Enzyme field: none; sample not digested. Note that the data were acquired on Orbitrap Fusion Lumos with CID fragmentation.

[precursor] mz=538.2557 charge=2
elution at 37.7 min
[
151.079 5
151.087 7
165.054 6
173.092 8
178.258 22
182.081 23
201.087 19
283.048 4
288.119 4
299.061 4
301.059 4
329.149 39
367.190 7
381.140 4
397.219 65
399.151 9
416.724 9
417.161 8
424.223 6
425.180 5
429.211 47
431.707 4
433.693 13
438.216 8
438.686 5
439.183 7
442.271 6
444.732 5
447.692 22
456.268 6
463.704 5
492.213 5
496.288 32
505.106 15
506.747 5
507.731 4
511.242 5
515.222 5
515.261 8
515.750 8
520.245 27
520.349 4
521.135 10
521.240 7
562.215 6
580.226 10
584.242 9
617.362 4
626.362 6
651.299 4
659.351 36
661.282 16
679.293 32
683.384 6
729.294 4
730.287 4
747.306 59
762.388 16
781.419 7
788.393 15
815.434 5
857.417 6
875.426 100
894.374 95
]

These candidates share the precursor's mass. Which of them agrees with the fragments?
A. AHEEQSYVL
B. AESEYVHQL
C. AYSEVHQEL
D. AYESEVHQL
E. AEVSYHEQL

B - AESEYVHQL.

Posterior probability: 99%
Peak identities: 173.09 -> a2 | 201.09 -> b2 | 288.12 -> b3 | 397.22 -> y3 | 399.15 -> b4-H2O | 417.16 -> b4 | 429.21 -> y7-H2O(2+) | 438.22 -> y7(2+) | 463.70 -> b8-H2O(2+) | 496.29 -> y4 | 562.22 -> b5-H2O | 580.23 -> b5 | 651.30 -> a6 | 659.35 -> y5 | 661.28 -> b6-H2O | 679.29 -> b6 | 788.39 -> y6 | 857.42 -> y7-H2O | 875.43 -> y7